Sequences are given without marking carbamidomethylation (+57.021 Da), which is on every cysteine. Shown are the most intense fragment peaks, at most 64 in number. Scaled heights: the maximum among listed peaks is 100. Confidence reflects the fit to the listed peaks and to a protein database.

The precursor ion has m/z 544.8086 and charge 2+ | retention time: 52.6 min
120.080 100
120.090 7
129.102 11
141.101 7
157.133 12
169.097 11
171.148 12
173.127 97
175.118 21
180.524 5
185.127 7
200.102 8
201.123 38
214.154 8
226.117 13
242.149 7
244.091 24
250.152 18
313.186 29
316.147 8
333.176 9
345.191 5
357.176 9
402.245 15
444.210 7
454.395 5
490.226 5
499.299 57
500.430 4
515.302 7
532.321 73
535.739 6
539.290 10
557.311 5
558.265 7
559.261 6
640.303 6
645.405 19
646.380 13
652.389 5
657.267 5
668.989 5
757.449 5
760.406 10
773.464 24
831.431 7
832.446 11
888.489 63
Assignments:
ion	m/z
y1 +R	175.118
y4 +PFL	532.321
y5 +L	645.405
y6 +Q	773.464
y7 +D	888.489
b2 +SL	201.123
b3 +D	316.147
b4 +Q	444.210
a2	173.127
internal QL-28	214.154
internal QL	242.149
internal DQ	244.091
internal LDQ	357.176
Imm-F	120.080
Best hit: SLDQLPFLR
Chance of being right: 99%
Runners-up: none in contention

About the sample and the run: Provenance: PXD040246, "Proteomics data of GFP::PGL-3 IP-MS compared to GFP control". Sampled organism(s): Caenorhabditis elegans. Experimental condition: material: embryos; treatment: heat stress (26 °C); extract: GFP-Trap immunoprecipitation. Proteolysis: trypsin. How were the spectra acquired? On Orbitrap Exploris 480, using HCD.